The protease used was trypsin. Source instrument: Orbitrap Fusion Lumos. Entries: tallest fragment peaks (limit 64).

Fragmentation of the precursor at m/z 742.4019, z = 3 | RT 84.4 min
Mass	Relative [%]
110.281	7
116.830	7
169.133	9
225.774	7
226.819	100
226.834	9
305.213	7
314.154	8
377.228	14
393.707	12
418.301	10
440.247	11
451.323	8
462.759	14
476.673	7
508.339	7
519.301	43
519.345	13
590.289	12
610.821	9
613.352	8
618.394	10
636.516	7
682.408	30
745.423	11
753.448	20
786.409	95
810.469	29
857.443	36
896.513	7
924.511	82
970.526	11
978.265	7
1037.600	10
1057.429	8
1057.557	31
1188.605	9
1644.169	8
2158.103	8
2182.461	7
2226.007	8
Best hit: (+304.21)-LTYAGNLMSLAPVAQSER
Est. probability: 99%
Modifications: a TMTpro tag on the N-terminus; Calculated monoisotopic mass: 2224.1846 Da; Share of listed intensity explained: 55%; Bond coverage: 12 of 17; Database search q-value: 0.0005
Identified fragments: {"cleaved tag": 305.21, "y(7)(2+)": 393.71, "b(1)": 418.30, "b(2)": 519.35, "y(5)": 590.29, "b(3)": 682.41, "b(4)": 753.45, "y(7)": 786.41, "b(5)": 810.47, "y(8)": 857.44, "a(6)": 896.51, "b(6)": 924.51, "y(9)": 970.53, "b(7)": 1037.60, "y(10)": 1057.56, "y(11)": 1188.61}